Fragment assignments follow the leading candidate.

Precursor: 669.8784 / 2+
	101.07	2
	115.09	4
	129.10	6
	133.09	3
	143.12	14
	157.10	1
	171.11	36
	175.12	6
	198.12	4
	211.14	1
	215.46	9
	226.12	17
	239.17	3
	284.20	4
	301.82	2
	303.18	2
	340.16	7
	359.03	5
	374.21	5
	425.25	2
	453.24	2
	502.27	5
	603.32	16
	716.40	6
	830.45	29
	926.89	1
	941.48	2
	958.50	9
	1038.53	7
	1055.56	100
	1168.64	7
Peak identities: [(175.12, "y1"), (303.18, "y2"), (374.21, "y3"), (502.27, "y4"), (603.32, "y5"), (716.40, "y6"), (830.45, "y7"), (958.50, "y8"), (1055.56, "y9"), (1168.64, "y10"), (171.11, "b2"), (284.20, "b3"), (941.48, "y8-NH3"), (1038.53, "y9-NH3"), (143.12, "a2"), (198.12, "PQ-CO internal"), (211.14, "LP internal"), (226.12, "PQ internal"), (340.16, "PQN internal"), (453.24, "LPQN internal"), (101.07, "imm Q")]
Candidate: AVLPQNLTQAQR (0.99)
Mods: none
Chemical formula: C57H99N19O18
Calculated monoisotopic mass: 1337.7415 Da
Precursor mass error: +0.5 ppm
Matched intensity: 89%
Bonds covered: 10 of 11
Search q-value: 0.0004
Taxon: Synechocystis sp.

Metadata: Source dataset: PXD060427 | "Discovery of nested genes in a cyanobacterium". In terms of species, the sample is from Synechocystis sp. PCC 6803. Conditions of this sample: strain: PCC 6803 wild type; material: cells; genotype: wild type carrying rhamnose-inducible FLAG-tagged protein plasmid; medium: CD medium, high-density cultivation; time: 24 h after rhamnose induction; extract: anti-FLAG co-immunoprecipitation eluate. Peptides were produced with trypsin as the protease. Measured on Q Exactive HF. Fragment peaks have been charge-reduced to 1+ wherever their charge could be determined.